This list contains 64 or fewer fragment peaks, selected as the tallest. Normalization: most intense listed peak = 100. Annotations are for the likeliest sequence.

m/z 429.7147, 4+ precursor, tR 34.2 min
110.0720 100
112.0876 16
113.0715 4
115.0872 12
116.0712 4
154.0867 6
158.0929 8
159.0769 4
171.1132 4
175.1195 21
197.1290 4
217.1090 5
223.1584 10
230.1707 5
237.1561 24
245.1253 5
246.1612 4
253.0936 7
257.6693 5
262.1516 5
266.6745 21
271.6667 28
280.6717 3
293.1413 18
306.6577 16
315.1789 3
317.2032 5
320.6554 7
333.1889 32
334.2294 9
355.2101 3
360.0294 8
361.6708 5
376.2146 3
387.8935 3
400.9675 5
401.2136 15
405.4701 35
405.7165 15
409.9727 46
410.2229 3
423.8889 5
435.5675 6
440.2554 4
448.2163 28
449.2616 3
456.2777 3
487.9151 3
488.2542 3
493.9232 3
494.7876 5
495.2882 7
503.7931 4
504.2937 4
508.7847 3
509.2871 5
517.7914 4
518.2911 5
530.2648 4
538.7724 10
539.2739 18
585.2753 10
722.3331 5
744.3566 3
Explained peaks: 175.1195 [y1 +R], 262.1516 [y2 +S], 333.1889 [y3 +A], 448.2163 [y4 +D], 585.2753 [y5 +H], 293.1413 [y5++], 722.3331 [y6 +H], 361.6708 [y6++], 538.7724 [y9++ +PTR], 317.2032 [b1 +(+229.16)-S], 237.1561 [b2++ +R], 320.6554 [b3++ +S(+79.97)], 158.0929 [y1-NH3], 245.1253 [y2-NH3], 315.1789 [y3-H2O], 456.2777 [b2-NH3], 271.6667 [b3-H3PO4++], 159.0769 [internal-AS], 253.0936 [internal-HD], 355.2101 [internal-PTR], 744.3566 [internal-PTRHHD], 110.0720 [immonium H], 112.0876 [immonium R-NH3], 230.1707 [intact tag]
Interpretation: (+229.16)-SRS(+79.97)PTRHHDASR
Match probability: 98%
PTMs: a TMT 6/10/11-plex tag on the N-terminus and phosphorylation on S3; Precursor mass error: +4.7 ppm; Backbone bonds with an ion: 9 of 11; Protein: Regulating synaptic membrane exocytosis protein 1 (Rims1, Q99NE5); Position in protein: 822-833; Neutral mass: 1714.830 Da; Order taken from the database: P4-R6

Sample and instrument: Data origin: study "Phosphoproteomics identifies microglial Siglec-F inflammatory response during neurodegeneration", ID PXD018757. Sample species: Mus musculus. Experimental condition: method: TMT labelled, phosphopeptide enrichment, LC-MS/MS. The digesting enzyme was trypsin. Fragmentation was done with HCD.